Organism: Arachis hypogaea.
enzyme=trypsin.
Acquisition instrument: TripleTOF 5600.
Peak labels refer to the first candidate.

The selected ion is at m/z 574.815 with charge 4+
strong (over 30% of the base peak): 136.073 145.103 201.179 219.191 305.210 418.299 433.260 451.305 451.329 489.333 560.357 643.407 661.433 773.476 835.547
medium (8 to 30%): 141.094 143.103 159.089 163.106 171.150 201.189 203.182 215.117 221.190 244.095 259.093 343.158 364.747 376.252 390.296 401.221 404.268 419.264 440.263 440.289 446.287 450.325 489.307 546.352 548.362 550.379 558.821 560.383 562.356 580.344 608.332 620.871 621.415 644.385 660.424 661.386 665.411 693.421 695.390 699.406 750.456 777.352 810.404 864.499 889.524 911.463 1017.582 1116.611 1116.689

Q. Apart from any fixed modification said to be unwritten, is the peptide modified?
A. Yes. Present: an iTRAQ 8-plex tag on the N-terminus and an iTRAQ 8-plex tag on K16.

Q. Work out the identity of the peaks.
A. b4 = 661.433; y1 = 451.329; b2 = 489.333; b4-H2O = 643.407; b1 = 418.299; cleaved tag = 305.210; b6 = 889.524; b3 = 560.383; b7 = 1017.582; y5 = 911.463; y3 = 695.390; int. DQV = 343.158; a1 = 390.296; y2 = 580.344; y4 = 810.404; b8 = 1116.689; y2-H2O = 562.356

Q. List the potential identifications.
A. (itraq8)-LAATLDQVVVATDDEK(itraq8)
Reliability: 0.99
Other candidates: nothing close

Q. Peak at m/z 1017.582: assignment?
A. The peak at m/z 1017.582 comes from b7, that is, the first 7 residues (LAATLDQ), charge 1+.

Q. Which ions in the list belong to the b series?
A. b1, b2, b3, b4, b6, b7 and b8.

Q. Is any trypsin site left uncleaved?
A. None.